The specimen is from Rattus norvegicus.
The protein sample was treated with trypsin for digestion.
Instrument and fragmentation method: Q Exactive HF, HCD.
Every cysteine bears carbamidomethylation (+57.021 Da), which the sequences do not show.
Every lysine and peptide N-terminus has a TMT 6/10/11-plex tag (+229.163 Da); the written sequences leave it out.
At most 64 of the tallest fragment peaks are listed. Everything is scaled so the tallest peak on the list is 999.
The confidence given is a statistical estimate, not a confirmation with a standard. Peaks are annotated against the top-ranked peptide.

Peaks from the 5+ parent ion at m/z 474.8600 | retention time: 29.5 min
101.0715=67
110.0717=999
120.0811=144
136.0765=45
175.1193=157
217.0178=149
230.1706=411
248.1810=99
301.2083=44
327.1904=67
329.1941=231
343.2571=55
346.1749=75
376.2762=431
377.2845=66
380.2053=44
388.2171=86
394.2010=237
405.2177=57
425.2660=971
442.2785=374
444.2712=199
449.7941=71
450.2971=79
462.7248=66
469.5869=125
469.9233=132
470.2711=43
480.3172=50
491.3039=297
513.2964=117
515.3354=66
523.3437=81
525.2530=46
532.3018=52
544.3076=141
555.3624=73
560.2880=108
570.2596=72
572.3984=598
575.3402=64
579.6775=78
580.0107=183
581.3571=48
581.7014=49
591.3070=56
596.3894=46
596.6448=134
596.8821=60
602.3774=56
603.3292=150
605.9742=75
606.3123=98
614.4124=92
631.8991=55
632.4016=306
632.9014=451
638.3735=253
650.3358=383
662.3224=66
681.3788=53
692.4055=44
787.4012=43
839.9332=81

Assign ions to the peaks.
175.1193: y1 +R | 329.1941: y3 +GP | 442.2785: y4 +L | 555.3624: y5 +I | 301.2083: b1 +A | 544.3076: b3 +WG | 405.2177: b5^2+ +HQ | 462.7248: b6^2+ +D | 839.9332: b13^2+ | 560.2880: b13^3+ | 605.9742: b14^3+ +H | 101.0715: immonium Q | 110.0717: immonium H | 230.1706: intact tag | 606.3123: b14^3+ isotope

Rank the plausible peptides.
1) AWGHQDTESLRPAHILGPR (prob. 99%)

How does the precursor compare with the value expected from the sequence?
The error is +3.4 ppm, given a calculated m/z of 474.8584.